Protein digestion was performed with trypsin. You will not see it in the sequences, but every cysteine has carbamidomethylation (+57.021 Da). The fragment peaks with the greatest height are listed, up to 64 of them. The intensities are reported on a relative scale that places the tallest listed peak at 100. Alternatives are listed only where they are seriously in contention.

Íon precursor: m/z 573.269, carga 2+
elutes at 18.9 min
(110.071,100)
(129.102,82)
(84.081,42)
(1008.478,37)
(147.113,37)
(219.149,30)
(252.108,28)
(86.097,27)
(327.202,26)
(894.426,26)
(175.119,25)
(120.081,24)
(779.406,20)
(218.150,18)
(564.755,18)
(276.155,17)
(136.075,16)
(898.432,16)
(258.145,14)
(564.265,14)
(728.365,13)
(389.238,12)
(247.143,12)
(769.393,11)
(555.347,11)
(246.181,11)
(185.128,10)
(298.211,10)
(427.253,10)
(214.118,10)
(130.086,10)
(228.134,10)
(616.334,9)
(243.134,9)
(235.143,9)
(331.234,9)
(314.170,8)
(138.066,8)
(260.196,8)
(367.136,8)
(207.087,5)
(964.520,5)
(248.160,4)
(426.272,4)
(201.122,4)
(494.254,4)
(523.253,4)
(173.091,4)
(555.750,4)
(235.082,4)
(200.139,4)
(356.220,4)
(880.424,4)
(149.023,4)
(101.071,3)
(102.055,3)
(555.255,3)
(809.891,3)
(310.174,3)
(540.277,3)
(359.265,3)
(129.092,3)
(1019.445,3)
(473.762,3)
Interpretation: HNDYSAPVSR, probability 99%
Molecular formula: C48H72N16O17 | Intensity explained: 34% | Bonds covered: 5 of 9 | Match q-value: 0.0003 | Precursor neutral mass: 1144.523 Da | Order taken from the database: S5-S9
Annotation: 110.071 (imm H); 1008.478 (y9); 252.108 (b2); 894.426 (y8); 175.119 (y1); 779.406 (y7); 564.755 (parent-NH3++); 136.075 (imm Y); 564.265 (parent-H2O++); 616.334 (y6); 367.136 (b3); 235.082 (b2-NH3)